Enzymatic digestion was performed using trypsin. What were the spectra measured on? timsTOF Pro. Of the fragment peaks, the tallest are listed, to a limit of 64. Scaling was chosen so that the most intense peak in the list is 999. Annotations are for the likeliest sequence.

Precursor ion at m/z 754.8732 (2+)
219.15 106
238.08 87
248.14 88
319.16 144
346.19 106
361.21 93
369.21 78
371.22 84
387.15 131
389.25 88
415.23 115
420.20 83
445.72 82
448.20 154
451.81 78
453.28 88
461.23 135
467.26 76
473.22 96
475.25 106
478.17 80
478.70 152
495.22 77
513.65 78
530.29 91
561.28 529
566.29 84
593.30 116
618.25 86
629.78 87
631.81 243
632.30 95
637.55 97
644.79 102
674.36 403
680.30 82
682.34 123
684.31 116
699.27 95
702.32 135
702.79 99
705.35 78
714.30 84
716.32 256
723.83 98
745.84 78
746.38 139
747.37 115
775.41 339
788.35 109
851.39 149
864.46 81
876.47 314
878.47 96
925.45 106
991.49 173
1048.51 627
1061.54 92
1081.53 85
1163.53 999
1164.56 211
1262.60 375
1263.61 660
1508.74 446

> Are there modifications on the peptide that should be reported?
No, none to report.

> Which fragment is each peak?
ion	m/z
y11	1163.53
y10	1048.51
y5	561.28
precursor	1508.74
y6	674.36
y12	1262.60
y7	775.41
y8	876.47
b7-H2O	716.32
y12++	631.81
y9	991.49
y4	448.20
y3	319.16
b4	461.23
internal VDGD	387.15
a2	219.15
b10	1061.54

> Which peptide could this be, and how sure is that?
FVVDGDTTLIEDGK - confident, 99%

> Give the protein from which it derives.
Unconventional myosin-Id (MYO1D, Q17R14), residues 282 to 295.

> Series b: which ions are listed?
b4 and b10.